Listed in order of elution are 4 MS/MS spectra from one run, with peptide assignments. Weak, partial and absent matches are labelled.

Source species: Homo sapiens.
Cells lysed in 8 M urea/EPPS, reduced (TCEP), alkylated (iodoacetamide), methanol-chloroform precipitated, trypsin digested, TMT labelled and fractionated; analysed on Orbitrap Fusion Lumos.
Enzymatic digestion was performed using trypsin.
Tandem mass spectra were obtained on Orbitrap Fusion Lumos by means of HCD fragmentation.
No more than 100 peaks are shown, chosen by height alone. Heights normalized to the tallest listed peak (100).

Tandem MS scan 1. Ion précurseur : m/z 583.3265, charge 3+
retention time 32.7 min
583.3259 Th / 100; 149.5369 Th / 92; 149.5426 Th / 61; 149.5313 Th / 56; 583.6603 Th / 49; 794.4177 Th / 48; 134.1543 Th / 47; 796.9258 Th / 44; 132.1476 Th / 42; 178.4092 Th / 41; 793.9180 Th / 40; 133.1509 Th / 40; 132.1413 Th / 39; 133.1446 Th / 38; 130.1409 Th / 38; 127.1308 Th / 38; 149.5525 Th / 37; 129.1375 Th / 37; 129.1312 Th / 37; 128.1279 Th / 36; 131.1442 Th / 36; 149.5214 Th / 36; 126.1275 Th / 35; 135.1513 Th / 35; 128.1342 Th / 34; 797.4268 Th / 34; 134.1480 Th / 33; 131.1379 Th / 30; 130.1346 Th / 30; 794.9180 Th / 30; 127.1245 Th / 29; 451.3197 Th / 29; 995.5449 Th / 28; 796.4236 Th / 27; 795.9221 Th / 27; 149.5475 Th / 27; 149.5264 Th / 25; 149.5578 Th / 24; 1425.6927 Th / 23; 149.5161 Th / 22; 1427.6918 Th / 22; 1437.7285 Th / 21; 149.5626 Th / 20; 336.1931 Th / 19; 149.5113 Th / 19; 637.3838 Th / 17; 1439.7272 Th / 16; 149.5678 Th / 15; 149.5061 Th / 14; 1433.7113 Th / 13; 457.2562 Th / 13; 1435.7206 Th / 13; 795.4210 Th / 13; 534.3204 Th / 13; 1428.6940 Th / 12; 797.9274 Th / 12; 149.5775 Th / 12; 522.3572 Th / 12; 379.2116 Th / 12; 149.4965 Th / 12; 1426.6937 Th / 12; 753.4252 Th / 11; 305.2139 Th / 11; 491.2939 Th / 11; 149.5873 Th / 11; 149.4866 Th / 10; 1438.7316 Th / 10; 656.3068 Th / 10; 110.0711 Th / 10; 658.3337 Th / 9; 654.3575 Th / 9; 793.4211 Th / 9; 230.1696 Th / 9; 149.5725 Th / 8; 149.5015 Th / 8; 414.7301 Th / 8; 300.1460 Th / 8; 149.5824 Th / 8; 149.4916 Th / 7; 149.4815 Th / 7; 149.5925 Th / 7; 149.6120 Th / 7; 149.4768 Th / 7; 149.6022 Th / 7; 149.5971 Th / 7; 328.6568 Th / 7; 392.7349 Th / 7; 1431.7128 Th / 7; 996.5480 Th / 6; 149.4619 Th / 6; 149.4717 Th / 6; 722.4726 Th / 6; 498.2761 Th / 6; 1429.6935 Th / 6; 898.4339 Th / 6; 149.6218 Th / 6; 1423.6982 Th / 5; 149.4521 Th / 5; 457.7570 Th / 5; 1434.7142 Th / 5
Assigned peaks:
- parent^3, 583.3259
- parent^3 M+1, 583.6603
- reporter ion, 134.1543
- reporter ion, 132.1476
- reporter ion, 133.1509
- reporter ion, 132.1413
- reporter ion, 133.1446
- reporter ion, 130.1409
- reporter ion, 127.1308
- reporter ion, 129.1375
- reporter ion, 129.1312
- reporter ion, 128.1279
- reporter ion, 131.1442
- reporter ion, 126.1275
- reporter ion, 135.1513
- reporter ion, 128.1342
- reporter ion, 134.1480
- reporter ion, 131.1379
- reporter ion, 130.1346
- reporter ion, 127.1245
- y1, 451.3197
- y6, 995.5449
- y2, 522.3572
- b3, 753.4252
- intact tag, 305.2139
- b1, 491.2939
- b2, 654.3575
- y6 M+1, 996.5480
- y6^2, 498.2761
Candidates, best first: {"[TMTpro]-WYVPPEQAK[TMTpro] with a sodium ion in place of a proton (+21.982 Da) (unlocalised)": 0.40, "another sequence or form": 0.60}
Neutral mass: 1746.958 Da

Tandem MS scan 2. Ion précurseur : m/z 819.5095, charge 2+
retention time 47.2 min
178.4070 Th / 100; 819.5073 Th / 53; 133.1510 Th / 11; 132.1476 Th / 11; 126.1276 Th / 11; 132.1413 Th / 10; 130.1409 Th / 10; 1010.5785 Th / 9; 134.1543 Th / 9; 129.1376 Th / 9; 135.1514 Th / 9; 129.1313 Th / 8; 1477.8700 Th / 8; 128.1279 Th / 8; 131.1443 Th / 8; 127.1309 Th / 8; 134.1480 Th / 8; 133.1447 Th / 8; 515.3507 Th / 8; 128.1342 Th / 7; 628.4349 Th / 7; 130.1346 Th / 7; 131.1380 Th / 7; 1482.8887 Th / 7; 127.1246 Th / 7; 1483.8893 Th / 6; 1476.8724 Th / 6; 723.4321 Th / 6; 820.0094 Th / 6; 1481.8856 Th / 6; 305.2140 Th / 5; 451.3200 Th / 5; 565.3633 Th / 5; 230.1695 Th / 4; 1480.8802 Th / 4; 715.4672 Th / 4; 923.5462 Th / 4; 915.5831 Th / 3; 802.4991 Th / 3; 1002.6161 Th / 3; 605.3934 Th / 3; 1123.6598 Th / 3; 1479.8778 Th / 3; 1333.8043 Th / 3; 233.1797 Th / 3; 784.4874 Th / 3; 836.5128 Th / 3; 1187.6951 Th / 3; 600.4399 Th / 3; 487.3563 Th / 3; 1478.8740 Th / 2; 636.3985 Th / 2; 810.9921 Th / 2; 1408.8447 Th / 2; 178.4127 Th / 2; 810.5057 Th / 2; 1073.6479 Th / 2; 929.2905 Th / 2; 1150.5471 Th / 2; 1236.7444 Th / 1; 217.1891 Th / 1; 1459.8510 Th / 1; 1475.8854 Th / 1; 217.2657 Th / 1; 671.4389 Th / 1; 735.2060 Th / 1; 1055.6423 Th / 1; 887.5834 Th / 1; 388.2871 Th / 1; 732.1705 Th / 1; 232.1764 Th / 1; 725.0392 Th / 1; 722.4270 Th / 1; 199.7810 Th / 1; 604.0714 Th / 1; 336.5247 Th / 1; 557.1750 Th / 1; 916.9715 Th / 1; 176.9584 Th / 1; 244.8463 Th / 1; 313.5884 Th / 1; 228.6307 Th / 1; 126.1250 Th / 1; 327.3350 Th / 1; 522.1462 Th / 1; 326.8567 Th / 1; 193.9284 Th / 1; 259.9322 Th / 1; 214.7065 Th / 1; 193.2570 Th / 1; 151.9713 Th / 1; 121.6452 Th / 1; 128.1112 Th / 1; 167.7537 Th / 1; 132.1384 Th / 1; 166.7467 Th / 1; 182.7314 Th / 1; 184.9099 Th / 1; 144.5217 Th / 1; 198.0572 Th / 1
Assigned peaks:
- parent^2, 819.5073
- reporter ion, 133.1510
- reporter ion, 132.1476
- reporter ion, 126.1276
- reporter ion, 132.1413
- reporter ion, 130.1409
- y7, 1010.5785
- reporter ion, 134.1543
- reporter ion, 129.1376
- reporter ion, 135.1514
- reporter ion, 129.1313
- reporter ion, 128.1279
- reporter ion, 131.1443
- reporter ion, 127.1309
- reporter ion, 134.1480
- reporter ion, 133.1447
- b2, 515.3507
- reporter ion, 128.1342
- b3, 628.4349
- reporter ion, 130.1346
- reporter ion, 131.1380
- reporter ion, 127.1246
- y4, 723.4321
- parent^2 M+1, 820.0094
- intact tag, 305.2140
- y1, 451.3200
- y2, 565.3633
- b4, 715.4672
- y6, 923.5462
- b6, 915.5831
- b5, 802.4991
- b7, 1002.6161
- y8, 1123.6598
- b5-H2O, 784.4874
- y5, 836.5128
- b9, 1187.6951
- a3, 600.4399
- a2, 487.3563
- y3, 636.3985
- parent-NH3^2, 810.9921
- parent-H2O^2, 810.5057
- b8, 1073.6479
- y9, 1236.7444
- b8-H2O, 1055.6423
- a6, 887.5834
- reporter ion, 126.1250
- reporter ion, 132.1384
Candidates, best first: {"[TMTpro]-PLLSSLSANK[TMTpro]": 0.99}
PTMs: a TMTpro tag on the N-terminus and a TMTpro tag on K10
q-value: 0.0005
Organism: Homo sapiens
Neutral mass: 1637.004 Da

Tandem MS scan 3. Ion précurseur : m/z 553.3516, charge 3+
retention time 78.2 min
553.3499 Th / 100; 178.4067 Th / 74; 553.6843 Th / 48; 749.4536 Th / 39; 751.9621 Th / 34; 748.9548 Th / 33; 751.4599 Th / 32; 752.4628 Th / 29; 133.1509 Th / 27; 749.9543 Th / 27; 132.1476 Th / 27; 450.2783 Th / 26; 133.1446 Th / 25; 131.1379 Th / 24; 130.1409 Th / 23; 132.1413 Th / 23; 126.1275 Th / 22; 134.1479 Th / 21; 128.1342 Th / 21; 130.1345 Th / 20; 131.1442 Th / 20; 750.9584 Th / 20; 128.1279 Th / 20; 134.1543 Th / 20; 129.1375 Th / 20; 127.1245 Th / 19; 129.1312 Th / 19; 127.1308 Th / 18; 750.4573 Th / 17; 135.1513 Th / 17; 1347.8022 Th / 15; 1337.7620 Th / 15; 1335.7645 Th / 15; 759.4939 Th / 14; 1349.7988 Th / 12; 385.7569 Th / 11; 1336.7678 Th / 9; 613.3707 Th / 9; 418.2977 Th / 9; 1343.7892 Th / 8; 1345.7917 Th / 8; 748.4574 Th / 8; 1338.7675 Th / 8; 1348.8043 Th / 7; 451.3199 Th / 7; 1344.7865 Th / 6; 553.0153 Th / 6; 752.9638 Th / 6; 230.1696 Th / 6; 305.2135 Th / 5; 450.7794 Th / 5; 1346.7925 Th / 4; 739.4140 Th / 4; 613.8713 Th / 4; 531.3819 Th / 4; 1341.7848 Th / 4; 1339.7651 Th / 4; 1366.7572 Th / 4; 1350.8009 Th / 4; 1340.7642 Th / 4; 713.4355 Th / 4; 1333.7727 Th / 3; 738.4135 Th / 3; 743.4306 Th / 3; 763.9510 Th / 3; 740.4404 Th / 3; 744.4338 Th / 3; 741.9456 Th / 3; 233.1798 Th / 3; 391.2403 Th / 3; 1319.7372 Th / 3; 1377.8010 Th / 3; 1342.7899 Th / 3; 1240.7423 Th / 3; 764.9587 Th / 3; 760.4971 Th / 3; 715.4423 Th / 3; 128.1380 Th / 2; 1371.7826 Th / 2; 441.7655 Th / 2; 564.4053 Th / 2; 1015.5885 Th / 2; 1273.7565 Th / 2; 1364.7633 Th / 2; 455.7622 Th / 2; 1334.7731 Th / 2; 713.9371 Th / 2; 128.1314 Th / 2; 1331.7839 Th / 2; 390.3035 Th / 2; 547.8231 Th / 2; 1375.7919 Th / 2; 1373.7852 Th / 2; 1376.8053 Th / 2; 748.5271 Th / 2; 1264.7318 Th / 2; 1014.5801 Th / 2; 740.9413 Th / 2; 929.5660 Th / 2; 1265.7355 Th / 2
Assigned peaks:
- parent^3, 553.3499
- parent^3 M+1, 553.6843
- reporter ion, 133.1509
- reporter ion, 132.1476
- y5^2, 450.2783
- reporter ion, 133.1446
- reporter ion, 131.1379
- reporter ion, 130.1409
- reporter ion, 132.1413
- reporter ion, 126.1275
- reporter ion, 134.1479
- reporter ion, 128.1342
- reporter ion, 130.1345
- reporter ion, 131.1442
- reporter ion, 128.1279
- reporter ion, 134.1543
- reporter ion, 129.1375
- reporter ion, 127.1245
- reporter ion, 129.1312
- reporter ion, 127.1308
- reporter ion, 135.1513
- b4, 759.4939
- b1, 418.2977
- y1, 451.3199
- intact tag, 305.2135
- y5^2 M+1, 450.7794
- b2, 531.3819
- y8, 1240.7423
- b4 M+1, 760.4971
- reporter ion, 128.1380
- y5-NH3^2, 441.7655
- y2, 564.4053
- y6 M+1, 1015.5885
- reporter ion, 128.1314
- a1, 390.3035
- y4, 748.5271
- y6, 1014.5801
Candidates, best first: {"[TMTpro]-LLIDEAILK[TMTpro] + a sodium ion in place of a proton (+21.982 Da) (site open)": 0.40, "another sequence or form": 0.60}
Neutral mass: 1657.033 Da

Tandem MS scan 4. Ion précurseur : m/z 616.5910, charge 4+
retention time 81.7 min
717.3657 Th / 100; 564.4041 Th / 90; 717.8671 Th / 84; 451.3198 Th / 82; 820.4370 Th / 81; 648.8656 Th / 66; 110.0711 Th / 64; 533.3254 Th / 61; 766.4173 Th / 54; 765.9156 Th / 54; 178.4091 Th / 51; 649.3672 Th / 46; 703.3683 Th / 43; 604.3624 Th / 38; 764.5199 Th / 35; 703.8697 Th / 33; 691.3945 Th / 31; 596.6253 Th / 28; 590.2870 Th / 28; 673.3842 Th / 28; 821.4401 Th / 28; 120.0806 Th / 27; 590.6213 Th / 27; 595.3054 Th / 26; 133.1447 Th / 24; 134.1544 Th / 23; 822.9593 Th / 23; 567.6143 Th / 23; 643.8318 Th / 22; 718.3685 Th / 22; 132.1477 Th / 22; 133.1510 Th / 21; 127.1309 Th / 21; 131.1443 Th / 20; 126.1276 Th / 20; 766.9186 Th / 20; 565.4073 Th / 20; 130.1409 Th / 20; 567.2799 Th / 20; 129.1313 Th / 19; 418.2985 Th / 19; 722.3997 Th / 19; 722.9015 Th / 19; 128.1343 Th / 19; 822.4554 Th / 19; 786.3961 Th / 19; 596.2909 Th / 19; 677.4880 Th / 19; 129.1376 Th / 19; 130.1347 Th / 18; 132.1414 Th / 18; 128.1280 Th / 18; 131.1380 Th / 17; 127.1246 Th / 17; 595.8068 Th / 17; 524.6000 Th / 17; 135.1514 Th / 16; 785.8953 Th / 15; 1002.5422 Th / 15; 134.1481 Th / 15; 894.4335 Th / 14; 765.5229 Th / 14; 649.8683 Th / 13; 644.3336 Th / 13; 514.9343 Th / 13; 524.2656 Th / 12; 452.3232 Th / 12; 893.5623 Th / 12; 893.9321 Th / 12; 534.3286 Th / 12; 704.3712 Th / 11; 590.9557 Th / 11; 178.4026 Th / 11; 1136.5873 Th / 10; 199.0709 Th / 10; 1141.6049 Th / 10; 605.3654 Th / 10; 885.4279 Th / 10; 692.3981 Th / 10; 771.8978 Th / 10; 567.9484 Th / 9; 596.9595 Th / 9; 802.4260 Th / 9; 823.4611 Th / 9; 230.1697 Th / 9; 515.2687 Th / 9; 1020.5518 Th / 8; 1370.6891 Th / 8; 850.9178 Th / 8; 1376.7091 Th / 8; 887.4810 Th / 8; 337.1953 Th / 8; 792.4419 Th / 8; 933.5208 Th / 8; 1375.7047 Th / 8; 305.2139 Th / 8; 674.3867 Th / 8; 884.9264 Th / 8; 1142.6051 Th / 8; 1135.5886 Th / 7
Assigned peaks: no ion series assigned
Candidates, best first: no peptide assigned
Neutral mass: 2462.335 Da